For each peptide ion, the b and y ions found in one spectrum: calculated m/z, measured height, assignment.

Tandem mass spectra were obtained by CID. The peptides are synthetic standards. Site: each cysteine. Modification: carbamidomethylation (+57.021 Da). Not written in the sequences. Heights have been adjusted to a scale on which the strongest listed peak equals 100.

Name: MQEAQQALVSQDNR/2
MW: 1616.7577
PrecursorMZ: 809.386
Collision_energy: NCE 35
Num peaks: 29
260.1064 3 b2
289.1619 6 y2
389.1489 4 b3
404.1888 6 y3
416.2196 1 y7^2
460.1860 4 b4
515.7675 3 y9^2
532.2474 14 y4
579.7968 2 y10^2
588.2446 8 b5
615.3153 2 y11^2
619.2794 100 y5
679.8366 8 y12^2
716.3032 14 b6
718.3478 33 y6
743.8658 9 y13^2
787.3403 20 b7
831.4319 21 y7
900.4244 17 b8
902.4690 24 y8
999.4928 49 b9
1030.5276 15 y9
1086.5248 7 b10
1158.5862 12 y10
1214.5834 4 b11
1229.6233 8 y11
1329.6104 5 b12
1358.6659 6 y12
1443.6533 2 b13

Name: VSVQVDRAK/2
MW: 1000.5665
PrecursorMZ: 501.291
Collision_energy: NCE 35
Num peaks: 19
147.1128 2 y1
187.1077 10 b2
218.1499 3 y2
286.1761 2 b3
358.7061 16 y6^2
374.2510 51 y3
408.2403 100 y7^2
414.2347 18 b4
428.2378 2 b8^2
451.7563 91 y8^2
489.2780 42 y4
513.3031 3 b5
588.3464 62 y5
628.3301 20 b6
716.4050 66 y6
784.4312 9 b7
815.4734 19 y7
855.4683 22 b8
902.5054 7 y8

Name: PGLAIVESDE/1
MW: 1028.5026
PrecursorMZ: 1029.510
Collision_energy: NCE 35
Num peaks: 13
339.2027 20 b4
350.1194 1 y3
452.2867 37 b5
479.1620 2 y4
551.3552 38 b6
578.2304 5 y5
680.3978 45 b7
691.3145 7 y6
762.3516 5 y7
767.4298 25 b8
875.4357 2 y8
882.4567 100 b9
932.4571 2 y9

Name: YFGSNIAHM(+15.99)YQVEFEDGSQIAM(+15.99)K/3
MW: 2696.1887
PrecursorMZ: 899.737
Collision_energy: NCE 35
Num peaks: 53
294.1482 6 y2
311.1390 3 b2
347.1836 2 y6^2
365.1853 22 y3
445.7114 1 b8^2
455.1925 2 b4
478.2694 15 y4
497.7291 3 y9^2
569.2354 2 b5
571.2634 6 y10^2
600.7607 4 b10^2
606.3279 10 y5
635.7846 5 y11^2
664.7900 16 b11^2
682.3195 7 b6
685.3188 8 y12^2
693.3600 15 y6
714.3243 32 b12^2
749.3481 6 y13^2
750.3815 37 y7
753.3566 7 b7
778.8456 65 b13^2
830.8798 7 y14^2
852.3798 44 b14^2
865.4084 45 y8
890.4155 45 b8
904.3975 1 y15^2
916.9011 28 b15^2
972.9269 12 y16^2
974.4146 49 b16^2
994.4510 41 y9
1002.9253 22 b17^2
1008.4455 7 y17^2
1037.4509 13 b9
1046.4413 19 b18^2
1064.9875 2 y18^2
1110.4706 43 b19^2
1122.0090 3 y19^2
1141.5194 43 y10
1165.5250 8 y20^2
1167.0126 100 b20^2
1194.0358 25 y21^2
1200.5143 7 b10
1202.5311 47 b21^2
1267.5699 18 y22^2
1270.5620 24 y11
1276.0488 60 b22^2
1328.5729 13 b11
1369.6304 9 y12
1427.6412 15 b12
1497.6890 1 y13
1556.6838 7 b13
1703.7522 2 b14

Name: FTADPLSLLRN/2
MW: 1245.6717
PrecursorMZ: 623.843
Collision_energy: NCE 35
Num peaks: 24
249.1234 26 b2
289.1619 17 y2
301.6847 15 y5^2
320.1605 3 b3
402.2459 21 y3
406.7531 8 y7^2
435.1874 56 b4
464.2665 3 y8^2
499.7851 5 y9^2
515.3300 18 y4
532.2402 3 b5
550.3090 10 y10^2
557.8164 49 b10^2
602.3621 44 y5
645.3243 11 b6
715.4461 5 y6
732.3563 8 b7
812.4988 100 y7
845.4404 14 b8
927.5258 25 y8
958.5244 8 b9
998.5629 33 y9
1099.6106 2 y10
1114.6255 1 b10

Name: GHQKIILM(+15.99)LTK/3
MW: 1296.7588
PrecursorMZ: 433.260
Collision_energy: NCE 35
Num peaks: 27
147.1128 9 y1
195.0876 64 b2
226.1242 2 b4^2
248.1605 6 y2
254.6436 4 y4^2
282.6663 36 b5^2
311.1856 6 y5^2
323.1462 17 b3
339.2083 45 b6^2
361.2445 15 y3
367.7277 15 y6^2
395.7503 19 b7^2
424.2697 15 y7^2
451.2412 23 b4
469.2680 15 b8^2
488.3172 21 y8^2
508.2799 36 y4
525.8101 17 b9^2
552.3465 62 y9^2
564.3253 26 b5
576.3339 26 b10^2
620.8759 2 y10^2
621.3640 100 y5
677.4093 11 b6
734.4481 47 y6
790.4934 2 b7
847.5322 13 y7

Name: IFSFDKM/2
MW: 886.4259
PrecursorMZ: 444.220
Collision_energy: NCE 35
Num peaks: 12
150.0583 3 y1
261.1598 39 b2
278.1533 1 y2
348.1918 4 b3
369.6947 2 b6^2
387.6782 3 y6^2
393.1802 3 y3
540.2487 5 y4
610.2871 3 b5
627.2807 100 y5
738.3821 7 b6
774.3491 9 y6